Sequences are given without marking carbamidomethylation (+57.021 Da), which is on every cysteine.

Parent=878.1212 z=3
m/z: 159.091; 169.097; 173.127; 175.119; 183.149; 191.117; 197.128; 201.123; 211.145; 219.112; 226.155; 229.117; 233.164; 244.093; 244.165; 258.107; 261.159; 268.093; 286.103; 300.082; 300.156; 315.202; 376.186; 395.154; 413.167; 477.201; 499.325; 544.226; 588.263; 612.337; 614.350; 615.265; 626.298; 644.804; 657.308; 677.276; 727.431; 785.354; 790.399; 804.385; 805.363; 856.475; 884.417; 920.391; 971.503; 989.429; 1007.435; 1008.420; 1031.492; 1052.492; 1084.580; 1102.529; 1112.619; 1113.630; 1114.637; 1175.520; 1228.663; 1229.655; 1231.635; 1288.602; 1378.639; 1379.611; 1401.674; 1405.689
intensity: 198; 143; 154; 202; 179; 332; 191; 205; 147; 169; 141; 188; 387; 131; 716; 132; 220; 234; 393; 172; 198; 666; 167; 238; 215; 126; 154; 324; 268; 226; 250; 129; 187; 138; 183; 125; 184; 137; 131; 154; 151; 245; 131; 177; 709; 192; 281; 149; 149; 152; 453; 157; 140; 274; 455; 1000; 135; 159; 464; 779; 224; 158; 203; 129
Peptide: AFEEAEKN(deam)SPAIIFIDEIDAIAPK (0.98)
PTMs: deamidation on N8 | Intensity explained: 58% | Cleavages seen: 17 of 23 | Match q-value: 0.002
Interpreted peaks: 169.097 [internal PA], 191.117 [a(2)], 201.123 [internal ID-CO], 219.112 [b(2)], 226.155 [y(2)-H2O], 229.117 [internal ID], 233.164 [internal IF-CO], 244.165 [y(2)], 261.159 [internal IF], 300.156 [internal IDA], 315.202 [y(3)], 376.186 [internal FID], 477.201 [b(4)], 499.325 [y(5)], 544.226 [b(10)-NH3++], 588.263 [b(11)++], 614.350 [y(6)], 644.804 [b(12)++], 677.276 [b(6)], 727.431 [y(7)], 805.363 [b(7)], 856.475 [y(8)], 920.391 [b(8)], 971.503 [y(9)], 989.429 [b(9)-H2O], 1007.435 [b(9)], 1084.580 [y(10)], 1175.520 [b(11)], 1288.602 [b(12)], 1401.674 [b(13)]

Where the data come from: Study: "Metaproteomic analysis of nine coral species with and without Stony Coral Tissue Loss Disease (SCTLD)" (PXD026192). Sample details: organism: Dichocoenia stokesii; material: coral nubbin (tissue with skeleton). Peptides were generated by digestion with trypsin. What were the spectra measured on? Orbitrap Fusion Lumos.